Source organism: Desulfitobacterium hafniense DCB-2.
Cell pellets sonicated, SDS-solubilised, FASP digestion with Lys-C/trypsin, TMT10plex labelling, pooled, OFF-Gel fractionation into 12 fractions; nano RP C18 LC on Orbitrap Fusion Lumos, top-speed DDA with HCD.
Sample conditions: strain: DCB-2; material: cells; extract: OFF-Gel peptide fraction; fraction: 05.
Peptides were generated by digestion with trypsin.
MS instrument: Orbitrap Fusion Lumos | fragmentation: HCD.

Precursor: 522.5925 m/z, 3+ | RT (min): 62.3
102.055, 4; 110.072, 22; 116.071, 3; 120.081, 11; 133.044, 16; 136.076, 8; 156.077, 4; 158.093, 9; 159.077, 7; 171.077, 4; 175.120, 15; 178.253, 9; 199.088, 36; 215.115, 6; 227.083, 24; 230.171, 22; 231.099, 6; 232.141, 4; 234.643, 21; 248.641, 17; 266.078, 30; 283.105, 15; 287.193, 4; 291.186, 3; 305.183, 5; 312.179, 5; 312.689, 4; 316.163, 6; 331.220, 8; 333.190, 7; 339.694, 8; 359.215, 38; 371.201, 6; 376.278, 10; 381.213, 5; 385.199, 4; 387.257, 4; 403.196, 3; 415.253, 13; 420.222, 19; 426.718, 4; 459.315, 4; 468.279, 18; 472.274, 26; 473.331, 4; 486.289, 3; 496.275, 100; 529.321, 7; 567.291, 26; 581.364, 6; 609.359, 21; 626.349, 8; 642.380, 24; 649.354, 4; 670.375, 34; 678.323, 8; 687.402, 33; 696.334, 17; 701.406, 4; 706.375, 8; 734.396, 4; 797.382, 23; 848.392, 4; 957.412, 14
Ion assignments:
* 175.12 = y1 +R
* 232.14 = y2 +G
* 333.19 = y3 +T
* 420.22 = y4 +S
* 567.29 = y5 +F
* 696.33 = y6 +E
* 797.38 = y7 +T
* 957.41 = y8 +C(cam)
* 359.22 = b1 +(tmt)-E
* 496.28 = b2 +H
* 248.64 = b2++
* 609.36 = b3 +L
* 305.18 = b3++
* 385.20 = b4++ +C(cam)
* 158.09 = y1-NH3
* 215.12 = y2-NH3
* 316.16 = y3-NH3
* 403.20 = y4-NH3
* 678.32 = y6-H2O
* 426.72 = b5-H2O++
* 331.22 = a1
* 468.28 = a2
* 581.36 = a3
* 159.08 = internal TG
* 231.10 = internal TE
* 102.06 = immonium E
* 110.07 = immonium H
* 120.08 = immonium F
* 133.04 = immonium C(cam)
* 230.17 = whole tag
Assignment: (tmt)-EHLC(cam)TEFSTGR
Confidence: 99%
PTMs: a TMT 6/10/11-plex tag on the N-terminus and carbamidomethylation on C4; Calculated mass: 1564.7507 Da; Mass error: +3.2 ppm; Intensity explained: 55%; Bond coverage: 10 of 10; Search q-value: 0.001; Species: Desulfitobacterium hafniense; Observed mass: 1564.756 Da; Order not fixed by the main ion series: none